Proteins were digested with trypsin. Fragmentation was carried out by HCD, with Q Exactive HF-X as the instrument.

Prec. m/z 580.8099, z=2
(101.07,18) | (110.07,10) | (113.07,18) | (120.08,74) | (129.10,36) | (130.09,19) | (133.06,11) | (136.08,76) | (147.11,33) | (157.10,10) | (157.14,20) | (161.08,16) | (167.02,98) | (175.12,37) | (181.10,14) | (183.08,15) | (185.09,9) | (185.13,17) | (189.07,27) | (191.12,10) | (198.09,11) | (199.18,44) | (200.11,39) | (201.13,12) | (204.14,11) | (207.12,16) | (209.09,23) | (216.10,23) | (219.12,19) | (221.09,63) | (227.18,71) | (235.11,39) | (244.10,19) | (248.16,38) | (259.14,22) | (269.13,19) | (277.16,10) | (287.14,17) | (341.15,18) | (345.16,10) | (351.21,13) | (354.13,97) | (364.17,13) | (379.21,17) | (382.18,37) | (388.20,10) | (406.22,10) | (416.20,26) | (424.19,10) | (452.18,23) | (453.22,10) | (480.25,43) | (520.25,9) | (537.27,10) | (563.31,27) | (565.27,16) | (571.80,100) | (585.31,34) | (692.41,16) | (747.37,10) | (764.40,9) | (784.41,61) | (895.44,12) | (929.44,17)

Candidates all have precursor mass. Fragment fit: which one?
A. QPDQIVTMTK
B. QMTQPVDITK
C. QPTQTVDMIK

Result: A, QPDQIVTMTK. Matched b and y ions stand at 6 for A, 2 for B and 1 for C.

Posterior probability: 99%
Peak identities: {"a1+": 101.07, "y1-H2O+": 129.10, "y1-NH3+": 130.09, "y1+": 147.11, "b2-NH3+": 209.09, "y2+": 248.16, "b3+": 341.15, "y3+": 379.21, "b4-NH3+": 452.18, "y4+": 480.25, "b5-NH3+": 565.27, "precursor-H2O++": 571.80, "y6+": 692.41, "b7-H2O+": 764.40, "b8-H2O+": 895.44}